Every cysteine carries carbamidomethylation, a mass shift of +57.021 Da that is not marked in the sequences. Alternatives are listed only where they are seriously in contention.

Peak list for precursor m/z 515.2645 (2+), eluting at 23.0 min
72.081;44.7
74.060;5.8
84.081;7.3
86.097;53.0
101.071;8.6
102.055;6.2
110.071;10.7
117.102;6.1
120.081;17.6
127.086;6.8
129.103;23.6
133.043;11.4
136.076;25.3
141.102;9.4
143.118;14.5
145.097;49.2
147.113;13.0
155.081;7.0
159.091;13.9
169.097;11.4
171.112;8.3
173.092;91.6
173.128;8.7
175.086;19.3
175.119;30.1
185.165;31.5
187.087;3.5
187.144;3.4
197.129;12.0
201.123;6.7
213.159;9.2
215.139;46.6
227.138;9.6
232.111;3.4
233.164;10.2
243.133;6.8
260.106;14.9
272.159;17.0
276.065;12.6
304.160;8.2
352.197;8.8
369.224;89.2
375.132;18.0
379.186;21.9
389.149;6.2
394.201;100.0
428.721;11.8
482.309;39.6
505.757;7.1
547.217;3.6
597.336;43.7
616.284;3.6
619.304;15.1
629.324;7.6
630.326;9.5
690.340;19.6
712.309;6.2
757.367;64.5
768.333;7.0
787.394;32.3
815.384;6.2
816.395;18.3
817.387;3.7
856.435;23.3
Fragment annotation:
72.081,immonium V
74.060,a1
86.097,immonium L/I
133.043,immonium C(cam)
143.118,int AV-28
145.097,a2
155.081,b2-18
171.112,int AV
173.092,b2
175.119,y1
232.111,int VC-28
260.106,int VC
272.159,b3
276.065,int CD
352.197,y3-17
369.224,y3
375.132,int VCD
379.186,y6^2
389.149,int CDI
428.721,y7^2
482.309,y4
505.757,p-18^2
547.217,b5
597.336,y5
856.435,y7
Proposed peptide: TAVCDIPPR via the M+1 peak
ID confidence: probable
Close rivals: EIPAEDSIR (unlikely)
More than one sequence is compatible with the scan.
Cleavages seen: 6 of 8; Measured neutral mass: 1028.514 Da (M+1 peak)

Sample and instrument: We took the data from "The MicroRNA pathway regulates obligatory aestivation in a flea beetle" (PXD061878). Taxonomy: Psylliodes chrysocephalus. Peptides were generated by digestion with trypsin. Spectra from Q Exactive, fragmentation method HCD.